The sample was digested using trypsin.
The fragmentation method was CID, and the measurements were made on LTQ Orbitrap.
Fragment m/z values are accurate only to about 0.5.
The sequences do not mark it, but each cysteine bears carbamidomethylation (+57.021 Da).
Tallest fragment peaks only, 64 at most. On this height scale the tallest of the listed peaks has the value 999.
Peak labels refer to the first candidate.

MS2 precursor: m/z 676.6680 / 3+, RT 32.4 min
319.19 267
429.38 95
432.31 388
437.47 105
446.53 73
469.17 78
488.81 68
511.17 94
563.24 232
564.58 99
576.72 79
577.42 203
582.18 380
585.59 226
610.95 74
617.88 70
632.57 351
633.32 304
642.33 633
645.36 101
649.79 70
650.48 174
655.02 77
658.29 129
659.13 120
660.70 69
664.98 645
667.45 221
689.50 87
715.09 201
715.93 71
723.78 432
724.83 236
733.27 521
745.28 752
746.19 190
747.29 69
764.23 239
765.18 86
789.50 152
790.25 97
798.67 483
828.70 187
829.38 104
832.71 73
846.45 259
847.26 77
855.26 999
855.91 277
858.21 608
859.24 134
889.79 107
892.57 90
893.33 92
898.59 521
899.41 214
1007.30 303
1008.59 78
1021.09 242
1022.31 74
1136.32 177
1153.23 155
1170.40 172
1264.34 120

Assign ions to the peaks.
[(319.19, "y_3"), (432.31, "y_4"), (446.53, "y_8 2+"), (469.17, "b_4"), (511.17, "b_8 2+"), (563.24, "y_5"), (576.72, "y_10-H2O 2+"), (582.18, "b_5"), (585.59, "y_10 2+"), (632.57, "b_10 2+"), (642.33, "y_11 2+"), (723.78, "y_12 2+"), (733.27, "b_12 2+"), (745.28, "b_6"), (746.19, "b_6 13C"), (764.23, "y_7"), (765.18, "y_7 13C"), (798.67, "b_13 2+"), (828.70, "y_14 2+"), (846.45, "b_14-H2O 2+"), (855.26, "b_14 2+"), (858.21, "b_7"), (859.24, "b_7 13C"), (889.79, "b_15-H2O 2+"), (893.33, "y_15 2+"), (898.59, "b_15 2+"), (1007.30, "y_9"), (1136.32, "b_9"), (1170.40, "y_10"), (1264.34, "b_10")]

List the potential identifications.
{"KDQPIYLYDQNSMLSGR": "99%"}

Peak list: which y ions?
y3, y4, y5, y7, y8, y9, y10, y11, y12, y14 and y15.

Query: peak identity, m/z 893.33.
The peak at m/z 893.33 is assigned to y_15 2+, which represents the last 15 residues (QPIYLYDQNSMLSGR), charge 2+.

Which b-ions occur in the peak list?
b4, b5, b6, b7, b8, b9, b10, b12, b13, b14 and b15.

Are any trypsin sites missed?
Count: 1. Location: after K1.